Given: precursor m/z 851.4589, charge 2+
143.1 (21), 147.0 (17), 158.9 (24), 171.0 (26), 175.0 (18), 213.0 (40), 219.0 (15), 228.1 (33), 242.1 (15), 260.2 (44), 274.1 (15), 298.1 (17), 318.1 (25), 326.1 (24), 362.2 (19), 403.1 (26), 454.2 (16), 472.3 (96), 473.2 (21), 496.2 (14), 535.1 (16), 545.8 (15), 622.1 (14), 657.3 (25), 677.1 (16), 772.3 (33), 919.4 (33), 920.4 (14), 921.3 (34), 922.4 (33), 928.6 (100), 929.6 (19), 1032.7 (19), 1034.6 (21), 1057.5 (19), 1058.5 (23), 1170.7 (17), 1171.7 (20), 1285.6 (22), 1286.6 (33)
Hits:
  AVFVDLEPTVIDEVR, 0.99
Chemical formula: C77H124N18O25 | Calculated monoisotopic mass: 1700.8985 Da | Mass error: +2.8 ppm | Explained intensity: 29% | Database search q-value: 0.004 | Measured neutral mass: 1700.903 Da | Stretches of unproven order: A1-V2, P8-D12
Matched peaks:
143.1 21 a2
147.0 17 none
158.9 24 none
171.0 26 b2
175.0 18 y1
213.0 40 none
219.0 15 none
228.1 33 none
242.1 15 none
260.2 44 none
274.1 15 y2
298.1 17 none
318.1 25 b3
326.1 24 none
362.2 19 none
403.1 26 y3
454.2 16 none
472.3 96 none
473.2 21 none
496.2 14 none
535.1 16 none
545.8 15 none
622.1 14 none
657.3 25 none
677.1 16 none
772.3 33 none
919.4 33 none
920.4 14 none
921.3 34 none
922.4 33 none
928.6 100 y8
929.6 19 y8 13C
1032.7 19 none
1034.6 21 none
1057.5 19 y9
1058.5 23 none
1170.7 17 y10
1171.7 20 none
1285.6 22 y11
1286.6 33 none

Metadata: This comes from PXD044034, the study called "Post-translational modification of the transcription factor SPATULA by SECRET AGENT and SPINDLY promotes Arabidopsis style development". The sample was sourced from Arabidopsis thaliana. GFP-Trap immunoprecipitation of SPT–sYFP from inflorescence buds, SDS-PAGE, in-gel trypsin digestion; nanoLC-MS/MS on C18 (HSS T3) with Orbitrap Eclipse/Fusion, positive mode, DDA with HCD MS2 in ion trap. The proteins underwent trypsin digestion. The spectra were recorded with HCD fragmentation. Low-resolution MS/MS; allow 0.5 m/z on fragment masses.